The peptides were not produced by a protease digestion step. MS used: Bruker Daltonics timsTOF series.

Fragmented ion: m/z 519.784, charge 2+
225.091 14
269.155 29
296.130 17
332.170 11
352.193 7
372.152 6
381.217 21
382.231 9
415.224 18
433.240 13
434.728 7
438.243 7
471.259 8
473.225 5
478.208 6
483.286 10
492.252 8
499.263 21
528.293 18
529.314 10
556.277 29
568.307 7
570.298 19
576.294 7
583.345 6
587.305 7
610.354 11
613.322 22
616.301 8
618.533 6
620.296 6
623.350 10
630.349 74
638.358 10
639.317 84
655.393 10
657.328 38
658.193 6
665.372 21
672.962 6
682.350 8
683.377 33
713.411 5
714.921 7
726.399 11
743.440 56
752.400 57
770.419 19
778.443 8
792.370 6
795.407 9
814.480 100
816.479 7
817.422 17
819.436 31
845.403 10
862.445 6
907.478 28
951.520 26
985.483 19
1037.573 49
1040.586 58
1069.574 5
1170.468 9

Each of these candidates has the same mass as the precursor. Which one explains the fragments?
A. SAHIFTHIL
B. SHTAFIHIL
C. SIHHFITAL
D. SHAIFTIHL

Answer: D
b and y ions matched: 9 for A, 7 for B, 2 for C and 13 for D.

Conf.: 0.99
Fragment annotation: 814.48 y_7 | 639.32 b_6-H2O | 630.35 y_5 | 752.40 b_7-H2O | 743.44 y_6 | 657.33 b_6 | 269.16 y_2 | 556.28 b_5 | 907.48 b_8 | 951.52 y_8 | 499.26 int FTIH | 770.42 b_7 | 296.13 b_3 | 225.09 b_2 | 433.24 int AIFT | 483.29 y_4 | 382.23 y_3 | 352.19 int TIH